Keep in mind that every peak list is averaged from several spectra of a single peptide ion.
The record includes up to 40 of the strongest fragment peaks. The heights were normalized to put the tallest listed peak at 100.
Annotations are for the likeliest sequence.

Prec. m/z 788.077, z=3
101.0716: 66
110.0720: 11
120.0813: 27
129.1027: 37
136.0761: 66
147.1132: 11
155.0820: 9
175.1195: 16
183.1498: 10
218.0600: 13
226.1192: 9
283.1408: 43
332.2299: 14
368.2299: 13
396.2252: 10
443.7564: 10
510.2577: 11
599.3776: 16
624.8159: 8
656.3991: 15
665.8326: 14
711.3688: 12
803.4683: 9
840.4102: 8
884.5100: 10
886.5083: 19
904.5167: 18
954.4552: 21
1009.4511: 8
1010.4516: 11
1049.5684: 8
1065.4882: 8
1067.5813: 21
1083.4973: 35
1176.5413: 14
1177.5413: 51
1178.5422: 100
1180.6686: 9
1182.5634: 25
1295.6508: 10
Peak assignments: [(147.1132, "y1"), (332.2299, "y3"), (711.3688, "y6"), (840.4102, "y7"), (954.4552, "y8"), (1083.4973, "y9"), (1182.5634, "y10"), (1295.6508, "y11"), (656.3991, "b6"), (803.4683, "b7"), (904.5167, "b8"), (1067.5813, "b9"), (1180.6686, "b10"), (129.1027, "y1-H2O"), (1065.4882, "y9-H2O"), (886.5083, "b8-H2O"), (443.7564, "b8-H2O^2"), (1049.5684, "b9-H2O"), (120.0813, "F immonium"), (136.0761, "Y immonium")]
Candidates, best first: {"KIESVVFTYLVENETYDGKK": "confident"}
Modified residues: none; Explained intensity: 46%; Bonds covered: 11 of 19; Order not fixed by the main ion series: K1-V6, T15-D17, G18-K19

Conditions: The origin of the sample is Escherichia coli. For these spectra the fragmentation method was HCD.